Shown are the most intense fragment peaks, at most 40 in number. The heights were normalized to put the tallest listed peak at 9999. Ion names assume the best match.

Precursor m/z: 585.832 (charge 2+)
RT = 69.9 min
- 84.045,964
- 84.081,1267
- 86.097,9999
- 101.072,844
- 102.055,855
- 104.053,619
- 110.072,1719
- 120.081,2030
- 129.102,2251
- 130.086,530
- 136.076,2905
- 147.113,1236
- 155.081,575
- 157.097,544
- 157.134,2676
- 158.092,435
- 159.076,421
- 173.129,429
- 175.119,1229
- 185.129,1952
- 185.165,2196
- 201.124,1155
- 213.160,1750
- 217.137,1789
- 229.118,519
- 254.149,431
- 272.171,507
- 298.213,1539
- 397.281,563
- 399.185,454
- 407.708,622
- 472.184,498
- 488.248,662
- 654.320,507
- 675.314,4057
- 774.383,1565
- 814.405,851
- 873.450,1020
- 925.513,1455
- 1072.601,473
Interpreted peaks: 84.045 (E-18 immonium), 84.081 (K-17 immonium), 86.097 (L/I immonium), 102.055 (E immonium), 129.102 (y1-18), 130.086 (y1-17), 147.113 (y1), 157.134 (a2), 185.129 (b2), 185.165 (internal IV-28), 213.160 (internal IV), 298.213 (b3), 397.281 (b4), 472.184 (internal PC(pam)AE), 675.314 (y6), 774.383 (y7), 873.450 (y8)
Ranked matches:
  ALIVVPC(pam)AEGK (near certain, 99%)
Mods: propionamide on C7 | Molecular formula: C52H91N13O15S | Calculated mass: 1169.6478 Da | Matched intensity: 62% | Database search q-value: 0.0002 | Protein: Isoform 2 of Splicing regulatory glutamine/lysine-rich protein 1 (SREK1, Q8WXA9-2) | Position in protein: 90-100 | Precursor neutral mass: 1169.649 Da | Stretches of unproven order: A1-L2, P6-G10

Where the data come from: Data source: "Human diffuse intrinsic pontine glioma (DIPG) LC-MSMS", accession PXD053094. organism=Homo sapiens. The sample: material: anti-Flag immunoprecipitate from whole-cell lysate; extract: Flag affinity pull-down, SDS-PAGE gel bands. Enzymatic digestion was performed using trypsin. The peptide ions were fragmented by HCD; the mass spectrometer was Q Exactive HF.